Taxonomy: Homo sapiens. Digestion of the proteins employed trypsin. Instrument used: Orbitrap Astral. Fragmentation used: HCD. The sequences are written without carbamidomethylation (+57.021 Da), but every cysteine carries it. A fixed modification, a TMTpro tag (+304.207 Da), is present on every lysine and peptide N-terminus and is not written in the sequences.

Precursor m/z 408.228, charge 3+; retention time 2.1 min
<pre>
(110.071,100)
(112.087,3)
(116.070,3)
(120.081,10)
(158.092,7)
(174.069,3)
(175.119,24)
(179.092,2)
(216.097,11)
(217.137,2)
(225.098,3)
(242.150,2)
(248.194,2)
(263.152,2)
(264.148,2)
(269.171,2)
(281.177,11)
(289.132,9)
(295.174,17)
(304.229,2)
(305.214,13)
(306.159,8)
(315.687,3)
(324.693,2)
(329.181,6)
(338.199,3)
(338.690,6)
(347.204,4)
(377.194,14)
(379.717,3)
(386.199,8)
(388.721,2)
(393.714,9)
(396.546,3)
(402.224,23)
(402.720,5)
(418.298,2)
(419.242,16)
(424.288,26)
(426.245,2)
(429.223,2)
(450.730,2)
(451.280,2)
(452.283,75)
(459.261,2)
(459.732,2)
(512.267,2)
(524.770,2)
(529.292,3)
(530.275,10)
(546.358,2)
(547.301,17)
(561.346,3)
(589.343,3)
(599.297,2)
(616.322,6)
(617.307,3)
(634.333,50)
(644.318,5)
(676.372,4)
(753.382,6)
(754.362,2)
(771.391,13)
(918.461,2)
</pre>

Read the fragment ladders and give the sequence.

A neutral mass of 1221.662 Da follows from the precursor at m/z 408.228 with charge 3+.

Start at 19.018 (water plus a proton) and follow the y series from the C-terminus:
y1 175.119: +156.101 = R
y2 306.159: +131.040 = M
y3 419.242: +113.083 = L/I
y4 547.301: +128.059 = Q
y5 634.333: +87.032 = S
y6 771.391: +137.058 = H
From: last y ion; to: whole peptide (MH+); difference: 451.28 = F with the terminal +304.21

Stepping through the b ions from the N-terminus, beginning from a proton (1.007):
b1 452.283: +451.276 = F with the terminal +304.21
b2 589.343: +137.060 = H
b3 676.372: +87.029 = S

The assignment is FHSQLMR, and calculation gives its mass as 1221.661 Da. The masses do not tell L from I, so that choice is not read from the ladders.

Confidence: very high, 99%
Peak labels: 110.071 H immonium; 112.087 R-NH3 immonium; 120.081 F immonium; 158.092 y1-NH3; 175.119 y1; 216.097 internal SQ; 225.098 internal HS; 242.150 internal QL; 289.132 y2-NH3; 295.174 b2++; 305.214 intact tag; 306.159 y2; 329.181 internal SQL; 338.690 b3++; 377.194 y6-H2O++; 386.199 y6++; 393.714 b4-H2O++; 402.224 p-H2O+++; 402.720 b4++; 419.242 y3; 424.288 a1; 452.283 b1; 459.261 b5++; 529.292 y4-H2O; 530.275 y4-NH3; 547.301 y4; 561.346 a2; 589.343 b2; 616.322 y5-H2O; 617.307 y5-NH3; 634.333 y5; 676.372 b3; 753.382 y6-H2O; 754.362 y6-NH3; 771.391 y6